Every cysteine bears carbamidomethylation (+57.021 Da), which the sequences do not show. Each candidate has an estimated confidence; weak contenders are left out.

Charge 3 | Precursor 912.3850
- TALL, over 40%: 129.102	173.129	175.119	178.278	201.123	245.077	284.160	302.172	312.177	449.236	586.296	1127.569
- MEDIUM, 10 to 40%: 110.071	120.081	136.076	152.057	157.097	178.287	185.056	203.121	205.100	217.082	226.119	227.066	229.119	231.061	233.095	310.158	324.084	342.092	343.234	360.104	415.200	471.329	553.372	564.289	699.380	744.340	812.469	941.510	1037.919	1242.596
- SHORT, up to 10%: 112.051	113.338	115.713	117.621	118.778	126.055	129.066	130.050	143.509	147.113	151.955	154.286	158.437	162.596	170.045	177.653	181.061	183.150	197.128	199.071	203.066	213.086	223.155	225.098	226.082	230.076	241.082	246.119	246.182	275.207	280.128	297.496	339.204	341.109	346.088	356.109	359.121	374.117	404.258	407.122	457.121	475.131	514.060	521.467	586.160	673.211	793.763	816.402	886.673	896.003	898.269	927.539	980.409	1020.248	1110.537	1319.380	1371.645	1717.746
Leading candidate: SLTMVEDNEDDDEDGEELLHHHR
Estimated confidence: almost certain
Modified residues: none
Precursor mass error: -3.0 ppm
Share of listed intensity explained: 60%
Cleavages seen: 14 of 22
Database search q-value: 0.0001
Residues the ladder does not order: S1-L2, M4-E6, N8-D12, G15-E16
Explained peaks: 110.071 imm H, 173.129 a2, 175.119 y1, 201.123 b2, 203.066 internal-DD-CO, 205.100 internal-TM-CO, 217.082 internal-ED-CO, 227.066 internal-ED-H2O, 229.119 internal-VE, 230.076 internal-DN, 231.061 internal-DD, 233.095 internal-TM, 245.077 internal-ED, 284.160 b3-H2O, 302.172 b3, 312.177 y2, 341.109 internal-EDN-H2O, 342.092 internal-EDD-H2O, 346.088 internal-DDD, 359.121 internal-EDN, 360.104 internal-EDD, 415.200 b4-H2O, 449.236 y3, 475.131 internal-EDDD, 564.289 y9^2, 586.296 y4, 699.380 y5, 812.469 y6, 941.510 y7, 980.409 y16^2, 1037.919 y17^2, 1110.537 y9-NH3, 1127.569 y9, 1242.596 y10, 1371.645 y11

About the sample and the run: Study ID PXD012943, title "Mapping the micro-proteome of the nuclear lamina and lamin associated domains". Sample organism: Mus musculus. Enzyme: trypsin. MS2 spectra: HCD, acquired on LTQ Orbitrap.